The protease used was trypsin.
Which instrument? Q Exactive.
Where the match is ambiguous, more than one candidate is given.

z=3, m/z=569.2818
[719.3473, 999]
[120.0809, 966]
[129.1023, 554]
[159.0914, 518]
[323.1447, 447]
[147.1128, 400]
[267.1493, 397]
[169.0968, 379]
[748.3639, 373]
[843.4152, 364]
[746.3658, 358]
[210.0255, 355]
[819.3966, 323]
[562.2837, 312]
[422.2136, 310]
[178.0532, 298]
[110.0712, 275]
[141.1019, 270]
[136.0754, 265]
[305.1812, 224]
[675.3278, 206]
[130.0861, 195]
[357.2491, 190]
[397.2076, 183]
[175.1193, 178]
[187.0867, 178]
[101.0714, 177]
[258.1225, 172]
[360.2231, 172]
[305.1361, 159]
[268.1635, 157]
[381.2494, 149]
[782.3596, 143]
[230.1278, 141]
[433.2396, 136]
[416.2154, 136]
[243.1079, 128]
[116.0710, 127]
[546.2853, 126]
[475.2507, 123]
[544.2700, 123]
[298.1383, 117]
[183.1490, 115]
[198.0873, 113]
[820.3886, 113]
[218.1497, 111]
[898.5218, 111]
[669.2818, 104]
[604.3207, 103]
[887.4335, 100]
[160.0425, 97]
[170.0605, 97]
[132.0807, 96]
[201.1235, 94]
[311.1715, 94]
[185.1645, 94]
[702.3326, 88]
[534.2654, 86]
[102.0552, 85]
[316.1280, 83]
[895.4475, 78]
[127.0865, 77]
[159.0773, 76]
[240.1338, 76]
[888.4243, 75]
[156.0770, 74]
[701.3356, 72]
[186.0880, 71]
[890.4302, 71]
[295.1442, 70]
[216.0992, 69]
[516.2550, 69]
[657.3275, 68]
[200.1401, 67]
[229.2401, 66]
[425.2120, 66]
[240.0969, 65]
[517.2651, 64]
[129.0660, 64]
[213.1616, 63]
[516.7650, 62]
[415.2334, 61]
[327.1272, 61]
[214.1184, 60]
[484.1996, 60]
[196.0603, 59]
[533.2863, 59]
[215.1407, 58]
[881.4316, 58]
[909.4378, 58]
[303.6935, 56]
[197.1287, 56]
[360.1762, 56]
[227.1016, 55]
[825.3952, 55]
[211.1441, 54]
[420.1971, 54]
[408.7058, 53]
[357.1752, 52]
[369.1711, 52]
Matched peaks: y1+ +K (147.1128) | y2+ +A (218.1497) | y3+ +S (305.1812) | y4+ +Q (433.2396) | y5+ +E (562.2837) | y6+ +W (748.3639) | y7+ +A (819.3966) | y8+ +A (890.4302) | b2+ +NA (186.0880) | b3+ +H (323.1447) | b4+ +P (420.1971) | b5+ +I (533.2863) | b5++ (267.1493) | b6+ +A (604.3207) | b7+ +D (719.3473) | b7++ (360.1762) | b8++ +P (408.7058) | b9+ +A (887.4335) | b13++ (701.3356) | y1-H2O+ (129.1023) | y1-NH3+ (130.0861) | y2-H2O+ (200.1401) | y2-NH3+ (201.1235) | y4-H2O+ (415.2334) | y4-NH3+ (416.2154) | y5-H2O+ (544.2700) | b3-H2O+ (305.1361) | b5-NH3+ (516.2550) | b7-NH3+ (702.3326) | internal PAA (240.1338) | internal PIAD (397.2076) | immonium Q (101.0714) | immonium E (102.0552) | immonium H (110.0712) | immonium W (159.0914)
Leading candidate: NAHPIADPAAWEQSAK
Estimated confidence: very high
Lower-ranked matches: none
Monoisotopic mass: 1704.8220 Da; Mass error: +0.9 ppm; Explained intensity: 45%; Measured neutral mass: 1704.824 Da; Order not fixed by the main ion series: N1-A2